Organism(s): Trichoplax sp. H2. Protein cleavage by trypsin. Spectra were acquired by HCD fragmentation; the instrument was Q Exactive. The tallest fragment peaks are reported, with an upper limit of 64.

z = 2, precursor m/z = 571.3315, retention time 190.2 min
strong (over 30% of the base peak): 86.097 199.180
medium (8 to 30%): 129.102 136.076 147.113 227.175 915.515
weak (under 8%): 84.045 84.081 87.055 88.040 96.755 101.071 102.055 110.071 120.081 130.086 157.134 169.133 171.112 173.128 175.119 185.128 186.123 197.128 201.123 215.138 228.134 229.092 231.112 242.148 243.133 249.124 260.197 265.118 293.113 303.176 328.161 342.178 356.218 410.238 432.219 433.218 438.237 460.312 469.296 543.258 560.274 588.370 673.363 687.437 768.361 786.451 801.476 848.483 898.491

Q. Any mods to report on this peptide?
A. Nope.

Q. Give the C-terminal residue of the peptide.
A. Arginine (R).

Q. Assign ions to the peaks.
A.
175.119  y1
303.176  y2
432.219  y3
560.274  y4
673.363  y5
786.451  y6
227.175  b2
356.218  b3
469.296  b4
543.258  y4-NH3
199.180  a2
215.138  int LE-CO
242.148  int LQ
243.133  int LE
84.045  E-H2O immonium
86.097  L/I immonium
101.071  Q immonium
102.055  E immonium

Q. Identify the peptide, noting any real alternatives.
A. {"LLEILQEQR": "99%"}
Probable co-eluting peptide: LINNVQSLLK/2 at m/z 571.35, with y1 147.113, y2 260.197, y4 460.312, y5 588.370, y6 687.437, y7 801.476